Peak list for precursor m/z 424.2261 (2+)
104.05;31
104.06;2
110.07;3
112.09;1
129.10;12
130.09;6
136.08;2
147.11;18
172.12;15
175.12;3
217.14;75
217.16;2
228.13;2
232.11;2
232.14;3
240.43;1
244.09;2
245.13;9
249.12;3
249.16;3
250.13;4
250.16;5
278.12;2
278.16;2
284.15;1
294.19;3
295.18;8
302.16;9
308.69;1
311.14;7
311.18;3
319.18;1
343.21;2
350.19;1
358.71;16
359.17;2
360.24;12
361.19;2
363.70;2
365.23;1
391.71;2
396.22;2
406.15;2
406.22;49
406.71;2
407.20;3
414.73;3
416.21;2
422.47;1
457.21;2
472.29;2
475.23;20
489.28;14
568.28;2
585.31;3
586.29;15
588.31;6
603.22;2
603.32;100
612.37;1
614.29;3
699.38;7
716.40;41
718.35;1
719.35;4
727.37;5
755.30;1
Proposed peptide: MLNEGRK
How sure: 99%
Elemental formula: C34H62N12O11S
Theoretical neutral mass: 846.4382 Da
Share of listed intensity explained: 66%
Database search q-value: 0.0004
Order taken from the database: G5-R6
Peak assignments:
mz,ion
104.05,immonium M
112.09,immonium R-NH3
129.10,y1-H2O
130.09,y1-NH3
147.11,y1
217.14,a2
228.13,internal LN
244.09,internal NE
245.13,b2
302.16,y5++
343.21,y3-NH3
350.19,y6-NH3++
358.71,y6++
359.17,b3
360.24,y3
457.21,internal NEGR
489.28,y4
585.31,y5-H2O
586.29,y5-NH3
603.32,y5
699.38,y6-NH3
716.40,y6

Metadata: Sample source (organism): Akkermansia muciniphila ATCC BAA-835. Sample conditions: strain: MucT (ATCC BAA-835); material: cells; medium: basal medium; treatment: vehicle control; time: 21 h. Peptides were generated by digestion with trypsin. Acquisition details: instrument Orbitrap Exploris 480, fragmentation HCD.